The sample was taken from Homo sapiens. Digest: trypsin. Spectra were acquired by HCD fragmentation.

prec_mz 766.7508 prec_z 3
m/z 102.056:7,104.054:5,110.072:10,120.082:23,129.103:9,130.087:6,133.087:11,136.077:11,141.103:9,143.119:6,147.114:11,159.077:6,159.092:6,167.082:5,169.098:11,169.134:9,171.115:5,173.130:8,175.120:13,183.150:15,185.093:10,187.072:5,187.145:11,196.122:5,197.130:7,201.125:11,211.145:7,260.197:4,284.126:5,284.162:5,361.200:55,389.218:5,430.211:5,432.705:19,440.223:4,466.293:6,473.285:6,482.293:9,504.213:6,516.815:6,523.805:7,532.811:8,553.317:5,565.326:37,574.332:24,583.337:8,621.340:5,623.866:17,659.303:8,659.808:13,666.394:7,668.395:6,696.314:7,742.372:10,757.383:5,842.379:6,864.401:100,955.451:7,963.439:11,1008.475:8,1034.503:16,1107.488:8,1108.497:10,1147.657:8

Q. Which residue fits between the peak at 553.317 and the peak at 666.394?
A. That is a gap of 113.077, so it matches leucine or isoleucine (L/I) (residue mass 113.084).

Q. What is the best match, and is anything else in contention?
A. DPALRLPTVTTVAVPAGYDWR, 99%

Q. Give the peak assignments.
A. y1 at 175.120 | y2 at 361.200 | y5 at 696.314 | y7 at 864.401 | y7 2+ at 432.705 | y9 at 1034.503 | b3 at 284.126 | b5 at 553.317 | b6 at 666.394 | b9 2+ at 482.293 | b10 2+ at 532.811 | b11 2+ at 583.337 | b13 2+ at 668.395 | b9-H2O 2+ at 473.285 | b10-H2O 2+ at 523.805 | b11-H2O at 1147.657 | b11-H2O 2+ at 574.332 | b12-H2O 2+ at 623.866 | a2 at 185.093 | internal PA-CO at 141.103 | internal VA-CO at 143.119 | internal PA at 169.098 | internal VP-CO at 169.134 | internal VA at 171.115 | internal TV-CO at 173.130 | internal LP-CO at 183.150 | internal VP at 197.130 | internal TV at 201.125 | internal LP at 211.145 | internal PAGYD at 504.213 | imm(Y) at 136.077 | imm(W) at 159.092

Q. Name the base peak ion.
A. m/z 864.401, ion y7, the last 7 residues (PAGYDWR), charge 1+.

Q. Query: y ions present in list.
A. y1, y2, y5, y7 and y9.

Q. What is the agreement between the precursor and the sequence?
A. The m/z calculates to 766.7462, so the error is +6.0 ppm.

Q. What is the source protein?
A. Alanine--glyoxylate aminotransferase (AGXT, P21549), residues 313 to 333.